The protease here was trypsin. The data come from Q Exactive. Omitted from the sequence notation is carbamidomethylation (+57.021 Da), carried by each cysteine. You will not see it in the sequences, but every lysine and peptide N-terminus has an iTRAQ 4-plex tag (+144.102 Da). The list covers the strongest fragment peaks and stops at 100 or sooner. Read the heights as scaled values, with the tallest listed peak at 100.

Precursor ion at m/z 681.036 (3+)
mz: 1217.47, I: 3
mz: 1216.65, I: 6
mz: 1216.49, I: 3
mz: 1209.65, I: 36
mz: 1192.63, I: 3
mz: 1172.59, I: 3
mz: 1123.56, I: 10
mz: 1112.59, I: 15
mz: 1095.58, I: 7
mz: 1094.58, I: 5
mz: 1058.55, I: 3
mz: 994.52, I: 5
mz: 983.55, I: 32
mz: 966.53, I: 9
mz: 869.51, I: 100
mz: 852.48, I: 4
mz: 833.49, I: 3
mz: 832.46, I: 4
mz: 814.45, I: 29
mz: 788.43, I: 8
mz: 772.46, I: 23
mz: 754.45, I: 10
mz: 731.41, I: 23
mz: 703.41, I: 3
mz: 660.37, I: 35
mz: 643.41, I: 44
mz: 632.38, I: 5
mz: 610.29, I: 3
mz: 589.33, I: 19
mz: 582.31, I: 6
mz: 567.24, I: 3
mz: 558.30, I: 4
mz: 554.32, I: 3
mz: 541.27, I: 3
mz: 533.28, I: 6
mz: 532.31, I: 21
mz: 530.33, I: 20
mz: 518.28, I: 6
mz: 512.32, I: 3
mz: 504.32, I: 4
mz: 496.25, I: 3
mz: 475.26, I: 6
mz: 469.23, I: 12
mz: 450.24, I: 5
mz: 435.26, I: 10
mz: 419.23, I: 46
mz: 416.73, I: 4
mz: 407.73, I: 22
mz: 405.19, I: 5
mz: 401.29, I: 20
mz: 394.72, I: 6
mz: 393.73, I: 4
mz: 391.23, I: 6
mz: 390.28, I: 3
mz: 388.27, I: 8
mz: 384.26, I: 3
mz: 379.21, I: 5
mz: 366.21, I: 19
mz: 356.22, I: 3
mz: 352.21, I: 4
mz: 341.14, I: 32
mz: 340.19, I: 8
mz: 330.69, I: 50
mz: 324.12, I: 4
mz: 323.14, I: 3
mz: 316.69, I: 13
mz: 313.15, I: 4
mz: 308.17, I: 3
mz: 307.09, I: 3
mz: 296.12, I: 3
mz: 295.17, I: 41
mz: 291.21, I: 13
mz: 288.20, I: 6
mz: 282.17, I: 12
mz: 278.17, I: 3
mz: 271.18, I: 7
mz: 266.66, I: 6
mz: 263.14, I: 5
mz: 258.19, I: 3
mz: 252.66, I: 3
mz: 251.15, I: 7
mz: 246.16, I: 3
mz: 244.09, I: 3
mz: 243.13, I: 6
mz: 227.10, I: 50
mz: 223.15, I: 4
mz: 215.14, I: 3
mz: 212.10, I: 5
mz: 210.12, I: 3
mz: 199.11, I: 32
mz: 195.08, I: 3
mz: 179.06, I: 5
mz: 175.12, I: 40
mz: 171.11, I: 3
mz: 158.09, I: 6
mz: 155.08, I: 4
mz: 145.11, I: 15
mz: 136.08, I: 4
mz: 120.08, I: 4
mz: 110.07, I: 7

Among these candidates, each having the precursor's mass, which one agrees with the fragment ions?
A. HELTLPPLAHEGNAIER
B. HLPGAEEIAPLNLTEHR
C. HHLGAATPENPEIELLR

Answer: C

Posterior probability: 99%
Peak assignments:
y1: 175.12
y2: 288.20
y3: 401.29
y4: 530.33
y5: 643.41
y6: 772.46
y7: 869.51
y7(2+): 435.26
y8: 983.55
y9: 1112.59
y10: 1209.65
b1: 282.17
b2: 419.23
b2(2+): 210.12
b3: 532.31
b3(2+): 266.66
b4: 589.33
b4(2+): 295.17
b5: 660.37
b5(2+): 330.69
b6: 731.41
b6(2+): 366.21
b7: 832.46
b7(2+): 416.73
b9: 1058.55
b10: 1172.59
y1-NH3: 158.09
y2-NH3: 271.18
y3-NH3: 384.26
y4-H2O: 512.32
y6-H2O: 754.45
y7-NH3: 852.48
y8-NH3: 966.53
y9-H2O: 1094.58
y10-NH3: 1192.63
b7-H2O: 814.45
b7-H2O(2+): 407.73
a2: 391.23
a3: 504.32
a5: 632.38
a6: 703.41
internal-LG: 171.11
internal-TP: 199.11
internal-NP: 212.10
internal-EI-CO: 215.14
internal-HL-CO: 223.15
internal-PE: 227.10
internal-EI: 243.13
internal-EN: 244.09
internal-HL: 251.15
internal-HLG: 308.17
internal-PEN-H2O: 323.14
internal-PEI: 340.19
internal-PEN: 341.14
internal-IEL: 356.22
internal-HLGA: 379.21
internal-PEIE: 469.23
internal-PENPE: 567.24
internal-PEIEL: 582.31
imm(H): 110.07
whole tag: 145.11
y9-H2O 13C: 1095.58